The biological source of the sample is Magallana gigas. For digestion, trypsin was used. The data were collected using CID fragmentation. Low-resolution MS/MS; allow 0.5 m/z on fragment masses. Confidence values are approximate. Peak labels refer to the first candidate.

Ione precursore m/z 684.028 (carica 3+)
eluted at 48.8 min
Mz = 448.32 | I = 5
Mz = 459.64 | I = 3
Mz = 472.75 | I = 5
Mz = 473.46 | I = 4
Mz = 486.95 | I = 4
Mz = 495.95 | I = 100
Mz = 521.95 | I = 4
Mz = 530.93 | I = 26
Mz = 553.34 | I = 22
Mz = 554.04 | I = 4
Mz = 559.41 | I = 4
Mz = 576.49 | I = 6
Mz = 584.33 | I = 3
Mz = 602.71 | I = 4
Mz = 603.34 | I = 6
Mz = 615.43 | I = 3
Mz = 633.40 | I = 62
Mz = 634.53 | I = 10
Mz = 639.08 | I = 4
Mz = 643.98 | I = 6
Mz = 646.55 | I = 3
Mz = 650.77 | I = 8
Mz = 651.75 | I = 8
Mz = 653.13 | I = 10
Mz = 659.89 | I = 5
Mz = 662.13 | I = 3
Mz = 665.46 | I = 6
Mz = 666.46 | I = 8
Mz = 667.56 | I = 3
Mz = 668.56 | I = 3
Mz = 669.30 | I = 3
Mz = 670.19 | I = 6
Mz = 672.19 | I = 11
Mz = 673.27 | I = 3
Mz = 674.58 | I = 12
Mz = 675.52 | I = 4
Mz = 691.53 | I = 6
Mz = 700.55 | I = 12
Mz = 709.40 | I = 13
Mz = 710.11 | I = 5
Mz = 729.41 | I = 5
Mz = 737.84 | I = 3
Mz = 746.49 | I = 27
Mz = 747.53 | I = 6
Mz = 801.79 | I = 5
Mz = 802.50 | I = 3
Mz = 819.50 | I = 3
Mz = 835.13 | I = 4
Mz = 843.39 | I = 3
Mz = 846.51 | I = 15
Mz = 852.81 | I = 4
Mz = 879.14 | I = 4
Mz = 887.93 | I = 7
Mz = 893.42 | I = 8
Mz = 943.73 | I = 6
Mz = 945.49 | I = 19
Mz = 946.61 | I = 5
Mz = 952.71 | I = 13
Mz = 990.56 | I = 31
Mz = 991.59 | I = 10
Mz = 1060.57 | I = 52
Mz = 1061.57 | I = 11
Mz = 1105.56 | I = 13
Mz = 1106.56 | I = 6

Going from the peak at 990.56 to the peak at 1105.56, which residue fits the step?
The interval measures 115.00 and matches aspartate (D), residue mass 115.03.

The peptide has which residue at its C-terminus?
K, that is, lysine.

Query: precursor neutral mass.
The expression (m/z − 1.00728) × 3 evaluates to 2049.062 Da.

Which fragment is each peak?
448.32: y4 | 633.40: y6 +GQ | 893.42: y8 +FI | 990.56: y9 +P | 495.95: y9(2+) | 1105.56: y10 +D | 553.34: y10(2+) | 559.41: b5 | 846.51: b8 +STV | 945.49: b9 +V | 1060.57: b10 +D | 530.93: b10(2+) | 653.13: b12(2+) +PF | 709.40: b13(2+) +I | 952.71: b18(2+) | 700.55: b13-H2O(2+) | 746.49: y7 or y14(2+) | 634.53: y6 iso1 | 946.61: b9 iso1 | 991.59: y9 iso1 | 1061.57: b10 iso1 | 1106.56: y10 iso1

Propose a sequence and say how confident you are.
#1 LKTESSTVVDPFIGQTAEK (0.99)

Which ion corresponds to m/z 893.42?
m/z 893.42 is y8: the last 8 residues (FIGQTAEK), charge 1+.